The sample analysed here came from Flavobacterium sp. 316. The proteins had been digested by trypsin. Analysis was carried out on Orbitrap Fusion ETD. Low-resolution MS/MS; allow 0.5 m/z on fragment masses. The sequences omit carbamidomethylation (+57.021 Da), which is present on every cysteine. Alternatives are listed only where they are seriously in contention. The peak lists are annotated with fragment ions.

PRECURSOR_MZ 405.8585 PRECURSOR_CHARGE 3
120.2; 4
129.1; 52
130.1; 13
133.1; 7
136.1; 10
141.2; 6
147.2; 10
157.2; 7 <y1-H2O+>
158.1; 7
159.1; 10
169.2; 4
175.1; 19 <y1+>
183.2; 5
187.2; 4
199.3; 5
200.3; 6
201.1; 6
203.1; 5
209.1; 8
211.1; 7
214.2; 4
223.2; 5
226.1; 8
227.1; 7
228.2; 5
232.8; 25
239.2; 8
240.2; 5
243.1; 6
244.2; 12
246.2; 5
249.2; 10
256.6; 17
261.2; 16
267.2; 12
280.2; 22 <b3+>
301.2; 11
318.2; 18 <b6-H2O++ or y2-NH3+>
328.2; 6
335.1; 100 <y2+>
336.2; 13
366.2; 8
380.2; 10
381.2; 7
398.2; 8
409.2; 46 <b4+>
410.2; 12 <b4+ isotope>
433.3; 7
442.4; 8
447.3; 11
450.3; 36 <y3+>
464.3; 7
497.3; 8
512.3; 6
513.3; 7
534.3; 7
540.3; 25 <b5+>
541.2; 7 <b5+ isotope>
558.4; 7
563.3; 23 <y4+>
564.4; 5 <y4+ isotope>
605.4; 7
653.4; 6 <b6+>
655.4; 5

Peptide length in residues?
Residues: 10.

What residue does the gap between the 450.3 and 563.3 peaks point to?
They sit 113.0 apart, and that matches leucine or isoleucine (L/I) (residue mass 113.1).

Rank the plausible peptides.
AAHEMILDCR
Confidence: 0.99

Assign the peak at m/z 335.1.
It is y2+ at m/z 335.1: the last 2 residues (CR), charge 1+.